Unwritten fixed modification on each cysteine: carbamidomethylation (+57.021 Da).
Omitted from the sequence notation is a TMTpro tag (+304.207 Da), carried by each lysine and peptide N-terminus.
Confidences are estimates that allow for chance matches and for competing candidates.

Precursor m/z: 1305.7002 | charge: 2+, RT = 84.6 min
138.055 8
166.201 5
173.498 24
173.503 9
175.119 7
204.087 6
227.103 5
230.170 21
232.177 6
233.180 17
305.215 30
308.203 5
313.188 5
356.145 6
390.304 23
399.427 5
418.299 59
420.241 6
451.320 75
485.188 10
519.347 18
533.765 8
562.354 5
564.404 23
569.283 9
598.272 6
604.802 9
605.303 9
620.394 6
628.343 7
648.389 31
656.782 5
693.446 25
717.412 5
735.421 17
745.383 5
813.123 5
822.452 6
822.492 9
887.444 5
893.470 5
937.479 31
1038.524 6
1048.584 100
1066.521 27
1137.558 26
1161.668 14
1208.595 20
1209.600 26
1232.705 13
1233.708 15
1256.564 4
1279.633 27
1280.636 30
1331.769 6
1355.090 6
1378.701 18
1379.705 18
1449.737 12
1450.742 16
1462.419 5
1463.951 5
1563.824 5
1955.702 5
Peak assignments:
  227.10 internal PE
  305.22 intact tag
  313.19 internal AAAV
  356.15 internal PEE
  390.30 a1
  418.30 b1
  451.32 y1
  485.19 internal PEEE
  519.35 b2
  564.40 y2
  598.27 internal PEEEL
  620.39 a3
  648.39 b3
  693.45 y3
  717.41 b4-H2O
  735.42 b4
  822.45 b5
  822.49 y4
  937.48 b6
  1038.52 a7
  1048.58 y6
  1066.52 b7
  1137.56 b8
  1161.67 y7
  1208.60 b9
  1209.60 b9 isotope
  1232.71 y8
  1233.71 y8 isotope
  1279.63 b10
  1280.64 b10 isotope
  1331.77 y9
  1378.70 b11
  1379.71 b11 isotope
  1449.74 b12
  1450.74 b12 isotope
Interpretation: LTESSDEAAAVALPEEELK
Reliability: 99%
Also possible: none in contention
Mods: only the fixed ones
Calculated monoisotopic mass: 2609.3933 Da
Share of listed intensity explained: 78%
Bonds covered: 17 of 18
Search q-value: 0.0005
Protein match: Rab3 GTPase-activating protein catalytic subunit (Rab3gap1, F1LP59)
Taxon: Rattus norvegicus
Neutral mass: 2609.386 Da
Order not shown by the fragments: P14-E15

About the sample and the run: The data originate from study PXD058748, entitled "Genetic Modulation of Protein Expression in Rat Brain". Organism(s): Rattus norvegicus. Conditions of this sample: material: whole brain. Protein cleavage by trypsin. Instrument: Orbitrap Fusion (fragmentation by HCD).